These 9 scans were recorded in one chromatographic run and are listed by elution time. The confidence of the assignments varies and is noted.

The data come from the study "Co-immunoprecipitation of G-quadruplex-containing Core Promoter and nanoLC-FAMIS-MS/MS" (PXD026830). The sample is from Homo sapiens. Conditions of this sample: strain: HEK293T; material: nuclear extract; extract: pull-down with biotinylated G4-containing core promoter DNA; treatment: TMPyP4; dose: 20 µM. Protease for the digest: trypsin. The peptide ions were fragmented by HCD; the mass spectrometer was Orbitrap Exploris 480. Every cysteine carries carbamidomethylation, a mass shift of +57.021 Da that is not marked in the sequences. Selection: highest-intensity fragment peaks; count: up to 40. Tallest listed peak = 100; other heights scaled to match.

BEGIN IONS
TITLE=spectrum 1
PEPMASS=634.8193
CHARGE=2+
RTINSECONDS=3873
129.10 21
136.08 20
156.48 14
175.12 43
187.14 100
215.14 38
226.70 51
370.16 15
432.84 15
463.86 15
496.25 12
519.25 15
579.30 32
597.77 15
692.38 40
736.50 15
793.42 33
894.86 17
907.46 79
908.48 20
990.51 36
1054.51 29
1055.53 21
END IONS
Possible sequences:
1. TLM[+15.9949]NTIM[+31.9898]QLR (0.85)
Molecular formula: C51H93N15O18S2; Calculated monoisotopic mass: 1267.6264 Da; Explained intensity: 64%; Measured neutral mass: 1267.624 Da
Labelled peaks: 187.14 [a2], 907.46 [y7], 175.12 [y1], 692.38 [y5], 215.14 [b2], 990.51 [y8-CH4SO], 793.42 [y6], 579.30 [y4], 1054.51 [y8], 519.25 [y8-NH3²⁺]

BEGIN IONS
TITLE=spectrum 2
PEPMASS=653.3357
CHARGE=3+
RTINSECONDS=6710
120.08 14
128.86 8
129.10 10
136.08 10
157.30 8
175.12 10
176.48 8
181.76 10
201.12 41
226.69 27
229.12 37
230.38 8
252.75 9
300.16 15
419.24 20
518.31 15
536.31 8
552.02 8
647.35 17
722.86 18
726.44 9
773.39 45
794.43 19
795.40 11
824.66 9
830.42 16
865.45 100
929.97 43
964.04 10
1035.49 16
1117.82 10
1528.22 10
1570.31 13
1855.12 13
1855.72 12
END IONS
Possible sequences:
1. VEALTKEELEFEVPFR with a sodium ion in place of a proton (+21.982 Da) (unlocalised) (0.90)
Source protein: FACT complex subunit SPT16 (SUPT16H, Q9Y5B9); Position in protein: 787-802; Measured neutral mass: 1956.985 Da
Labelled peaks: 865.45 [y14²⁺], 773.39 [y12²⁺], 929.97 [y15²⁺], 201.12 [a2], 229.12 [b2], 419.24 [y3], 794.43 [y6], 722.86 [y11²⁺], 647.35 [y5], 518.31 [y4], 300.16 [b3], 120.08 [imm F], 175.12 [y1]

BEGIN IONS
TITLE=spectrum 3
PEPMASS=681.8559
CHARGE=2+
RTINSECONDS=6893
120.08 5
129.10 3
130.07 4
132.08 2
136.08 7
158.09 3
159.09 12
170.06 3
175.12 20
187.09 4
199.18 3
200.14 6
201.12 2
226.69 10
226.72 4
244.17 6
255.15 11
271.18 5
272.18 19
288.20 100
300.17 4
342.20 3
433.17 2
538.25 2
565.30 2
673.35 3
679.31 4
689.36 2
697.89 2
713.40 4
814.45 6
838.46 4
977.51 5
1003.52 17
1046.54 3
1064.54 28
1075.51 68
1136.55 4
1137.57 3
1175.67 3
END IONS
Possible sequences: no confident match
Measured neutral mass: 1361.697 Da

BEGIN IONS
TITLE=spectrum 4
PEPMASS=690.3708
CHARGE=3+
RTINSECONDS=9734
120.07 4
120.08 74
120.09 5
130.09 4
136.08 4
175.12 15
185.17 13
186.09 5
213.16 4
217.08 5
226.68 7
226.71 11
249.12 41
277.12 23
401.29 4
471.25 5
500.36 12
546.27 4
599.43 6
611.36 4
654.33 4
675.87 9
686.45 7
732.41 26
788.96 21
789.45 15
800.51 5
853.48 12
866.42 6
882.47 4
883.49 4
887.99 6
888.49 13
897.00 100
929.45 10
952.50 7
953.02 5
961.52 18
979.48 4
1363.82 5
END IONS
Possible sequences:
1. FESEILEAISQNSVVIIR, carrying a sodium ion in place of a proton (+21.982 Da) at an undetermined site (0.90)
Source protein: ATP-dependent RNA helicase A (DHX9, Q08211); Position in protein: 393-410; Measured neutral mass: 2068.091 Da
Labelled peaks: 897.00 [y16²⁺], 120.08 [imm F], 249.12 [a2], 732.41 [y13²⁺], 277.12 [b2], 788.96 [y14²⁺], 961.52 [y17²⁺], 175.12 [y1], 888.49 [y16-NH3²⁺], 185.17 [VI-CO internal], 500.36 [y4], 853.48 [y15²⁺], 675.87 [y12²⁺], 952.50 [y17-H2O²⁺], 686.45 [y6], 887.99 [y16-H2O²⁺], 599.43 [y5], 953.02 [y17-NH3²⁺], 800.51 [y7], 217.08 [ES internal], 401.29 [y3], 213.16 [VI internal]

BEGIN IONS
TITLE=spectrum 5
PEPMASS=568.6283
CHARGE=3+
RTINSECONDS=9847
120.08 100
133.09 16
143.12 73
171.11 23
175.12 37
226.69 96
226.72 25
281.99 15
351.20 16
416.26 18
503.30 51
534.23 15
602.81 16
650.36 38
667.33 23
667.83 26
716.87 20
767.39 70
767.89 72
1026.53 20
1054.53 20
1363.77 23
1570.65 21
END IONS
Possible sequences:
1. GITVENAFSLFSAAVR plus a sodium ion in place of a proton (+21.982 Da), site not determined (0.40)
Measured neutral mass: 1702.863 Da
Labelled peaks: 120.08 [imm F], 143.12 [a2], 767.89 [y14²⁺ iso1], 767.39 [y14²⁺], 503.30 [y5], 650.36 [y6], 175.12 [y1], 667.83 [y12²⁺ iso1], 171.11 [b2], 667.33 [y12²⁺], 1026.53 [a10], 716.87 [y13²⁺], 1054.53 [b10], 416.26 [y4]

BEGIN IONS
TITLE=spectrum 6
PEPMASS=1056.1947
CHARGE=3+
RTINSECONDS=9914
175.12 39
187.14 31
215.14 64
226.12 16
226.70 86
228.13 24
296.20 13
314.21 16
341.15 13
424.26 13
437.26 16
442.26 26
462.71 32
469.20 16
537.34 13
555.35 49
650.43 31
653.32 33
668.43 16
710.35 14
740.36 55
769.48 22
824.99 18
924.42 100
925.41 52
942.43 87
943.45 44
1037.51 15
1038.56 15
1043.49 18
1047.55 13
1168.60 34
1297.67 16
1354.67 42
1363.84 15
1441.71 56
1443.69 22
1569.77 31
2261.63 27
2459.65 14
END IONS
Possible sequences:
1. TLVQLLTCSPQDQLQSGELLW[+15.9949]SSEYVR (0.90)
Molecular formula: C138H220N36O47S; Calculated monoisotopic mass: 3165.5652 Da; Explained intensity: 78%; Source protein: Nucleolar pre-ribosomal-associated protein 1 (URB1, O60287); Position in protein: 1156-1182; Measured neutral mass: 3165.562 Da
Labelled peaks: 924.42 [y7-H2O], 942.43 [y7], 215.14 [b2], 1441.71 [y12], 740.36 [y6], 925.41 [y7-NH3], 555.35 [b5], 1354.67 [y11], 175.12 [y1], 1168.60 [y9], 653.32 [y5], 462.71 [y7-H2O²⁺], 1569.77 [y13], 187.14 [a2], 650.43 [b6-H2O], 442.26 [b4], 228.13 [VQ internal], 769.48 [b7], 469.20 [PQDQ internal], 1297.67 [y10], 437.26 [y3], 668.43 [b6], 226.12 [PQ internal], 314.21 [b3], 1037.51 [y8-H2O], 710.35 [PQDQLQ internal], 296.20 [b3-H2O], 341.15 [PQD internal], 424.26 [b4-H2O], 537.34 [b5-H2O]

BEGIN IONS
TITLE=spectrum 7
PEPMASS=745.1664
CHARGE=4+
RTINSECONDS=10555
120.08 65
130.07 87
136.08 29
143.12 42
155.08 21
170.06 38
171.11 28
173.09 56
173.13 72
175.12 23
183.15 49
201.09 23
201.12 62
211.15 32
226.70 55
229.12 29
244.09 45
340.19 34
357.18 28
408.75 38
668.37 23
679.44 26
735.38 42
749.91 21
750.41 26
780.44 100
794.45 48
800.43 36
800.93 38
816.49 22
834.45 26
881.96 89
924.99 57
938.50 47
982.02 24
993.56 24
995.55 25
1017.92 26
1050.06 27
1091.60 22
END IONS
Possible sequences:
1. AEPLEIILHLPLLCEDKNVPYVFVR (0.85)
Molecular formula: C139H221N33O37S; Calculated monoisotopic mass: 2976.6147 Da; Explained intensity: 29%; Source protein: NHP2-like protein 1 (SNU13, P55769); Position in protein: 60-84; Measured neutral mass: 2976.636 Da
Labelled peaks: 780.44 [y6], 120.08 [imm F], 924.99 [y15²⁺], 173.09 [a2], 340.19 [EPL internal], 136.08 [imm Y], 1050.06 [b18²⁺], 679.44 [PLEIIL internal], 993.56 [y8], 175.12 [y1], 201.09 [b2]

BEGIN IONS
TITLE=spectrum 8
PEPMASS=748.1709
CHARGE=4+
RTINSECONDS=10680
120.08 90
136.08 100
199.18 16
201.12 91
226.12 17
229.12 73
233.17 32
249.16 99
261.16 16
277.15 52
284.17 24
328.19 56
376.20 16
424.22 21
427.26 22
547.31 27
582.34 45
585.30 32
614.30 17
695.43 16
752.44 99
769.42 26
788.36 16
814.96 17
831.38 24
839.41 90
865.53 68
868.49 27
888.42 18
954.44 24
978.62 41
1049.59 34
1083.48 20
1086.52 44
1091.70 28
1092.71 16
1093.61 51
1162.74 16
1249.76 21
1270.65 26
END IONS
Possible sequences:
1. IYFLNQLGDLALSAAQSALLLGIGLQHK with a sodium ion in place of a proton (+21.982 Da); the site is not settled (0.90)
Source protein: RNA cytidine acetyltransferase (NAT10, Q9H0A0); Position in protein: 848-875; Measured neutral mass: 2988.654 Da
Labelled peaks: 136.08 [imm Y], 249.16 [a2], 752.44 [y7], 201.12 [LS internal], 120.08 [imm F], 865.53 [y8], 277.15 [b2], 582.34 [y5], 1086.52 [b9], 978.62 [y9], 1049.59 [y21²⁺], 233.17 [FL-CO internal], 1091.70 [y10], 1270.65 [b11], 284.17 [y2], 1249.76 [y12], 424.22 [b3], 261.16 [FL internal], 695.43 [y6], 1162.74 [y11]

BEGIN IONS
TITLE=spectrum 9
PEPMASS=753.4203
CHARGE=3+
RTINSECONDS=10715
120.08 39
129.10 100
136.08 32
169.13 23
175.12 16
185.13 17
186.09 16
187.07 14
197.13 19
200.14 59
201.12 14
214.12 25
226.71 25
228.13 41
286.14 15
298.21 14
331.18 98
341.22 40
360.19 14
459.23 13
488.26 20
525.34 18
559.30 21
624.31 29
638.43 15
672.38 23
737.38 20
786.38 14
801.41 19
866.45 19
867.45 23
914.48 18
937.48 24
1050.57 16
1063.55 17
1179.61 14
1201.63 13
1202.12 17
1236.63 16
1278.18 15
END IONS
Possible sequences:
1. NLLLALVGEVGELAELFQW[+15.9949]K (0.75)
Measured neutral mass: 2257.239 Da
Labelled peaks: 129.10 [y1-H2O], 331.18 [y2-H2O], 200.14 [a2], 228.13 [b2], 341.22 [b3], 120.08 [imm F], 624.31 [y4], 937.48 [y7], 867.45 [y15²⁺], 866.45 [y6], 525.34 [b5], 1050.57 [y8], 1236.63 [y10], 638.43 [b6], 286.14 [VGE internal], 1179.61 [y9], 298.21 [LLA internal], 459.23 [y3-H2O]